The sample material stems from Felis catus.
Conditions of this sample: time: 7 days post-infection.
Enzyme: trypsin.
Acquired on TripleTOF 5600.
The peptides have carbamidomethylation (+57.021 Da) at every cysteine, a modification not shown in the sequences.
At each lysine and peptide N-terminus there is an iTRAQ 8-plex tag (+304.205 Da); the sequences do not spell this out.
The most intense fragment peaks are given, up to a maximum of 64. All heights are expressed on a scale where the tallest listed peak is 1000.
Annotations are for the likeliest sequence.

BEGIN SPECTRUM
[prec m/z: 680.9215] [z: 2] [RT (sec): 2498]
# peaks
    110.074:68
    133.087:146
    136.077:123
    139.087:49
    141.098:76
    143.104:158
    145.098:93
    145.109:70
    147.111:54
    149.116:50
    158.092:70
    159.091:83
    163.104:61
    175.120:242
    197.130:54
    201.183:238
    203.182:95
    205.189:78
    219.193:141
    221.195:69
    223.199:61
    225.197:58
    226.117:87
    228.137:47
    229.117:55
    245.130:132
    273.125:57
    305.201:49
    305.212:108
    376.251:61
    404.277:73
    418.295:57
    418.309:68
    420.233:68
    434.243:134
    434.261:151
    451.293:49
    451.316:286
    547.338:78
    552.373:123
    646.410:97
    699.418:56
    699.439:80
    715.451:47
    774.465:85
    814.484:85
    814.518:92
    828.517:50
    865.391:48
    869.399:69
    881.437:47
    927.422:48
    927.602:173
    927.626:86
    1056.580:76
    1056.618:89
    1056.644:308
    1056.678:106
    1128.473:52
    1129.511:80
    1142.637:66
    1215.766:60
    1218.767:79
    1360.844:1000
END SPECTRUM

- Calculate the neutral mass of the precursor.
  That works out to 1359.828 Da: (m/z − 1.00728) × 2.

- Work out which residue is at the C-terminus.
  That is arginine (R).

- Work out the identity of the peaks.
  [(175.120, "y1+"), (715.451, "y6+"), (814.518, "y7+"), (927.602, "y8+"), (434.261, "b1+"), (547.338, "b2+"), (646.410, "b3+"), (774.465, "b4+"), (158.092, "y1-NH3+"), (1360.844, "precursor+"), (305.212, "cleaved tag")]

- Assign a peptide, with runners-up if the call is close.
  1. EIVQIVLSR (0.99)